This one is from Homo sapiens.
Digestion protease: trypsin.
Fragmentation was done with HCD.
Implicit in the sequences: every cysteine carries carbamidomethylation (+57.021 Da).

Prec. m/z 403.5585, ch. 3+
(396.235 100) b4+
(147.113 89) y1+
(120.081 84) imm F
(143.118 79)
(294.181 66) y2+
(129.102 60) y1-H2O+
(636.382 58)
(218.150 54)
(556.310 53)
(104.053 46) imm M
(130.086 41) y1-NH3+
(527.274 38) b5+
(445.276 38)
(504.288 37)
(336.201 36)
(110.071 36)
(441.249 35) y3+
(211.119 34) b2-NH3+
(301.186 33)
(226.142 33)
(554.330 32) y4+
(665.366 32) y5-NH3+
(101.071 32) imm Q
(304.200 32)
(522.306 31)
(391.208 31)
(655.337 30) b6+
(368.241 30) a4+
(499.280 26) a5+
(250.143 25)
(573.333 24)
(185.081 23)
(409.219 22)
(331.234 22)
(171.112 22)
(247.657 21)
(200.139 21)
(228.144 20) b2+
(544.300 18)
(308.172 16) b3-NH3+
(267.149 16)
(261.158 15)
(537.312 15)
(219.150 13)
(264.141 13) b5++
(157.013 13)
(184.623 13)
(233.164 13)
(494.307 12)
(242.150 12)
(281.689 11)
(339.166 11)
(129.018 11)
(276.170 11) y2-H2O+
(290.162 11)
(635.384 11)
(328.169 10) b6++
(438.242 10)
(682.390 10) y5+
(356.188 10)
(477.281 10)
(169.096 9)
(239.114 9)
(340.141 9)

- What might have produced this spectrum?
  ARPAMQIFFK
Confidence: 99%
Looks chimeric with: GIHTLLQNLAK (3+), giving b2+ 171.112, y2+ 218.150, y3+ 331.234, b4+ 409.219, y4+ 445.276, b5+ 522.306, y5+ 573.333, b6+ 635.384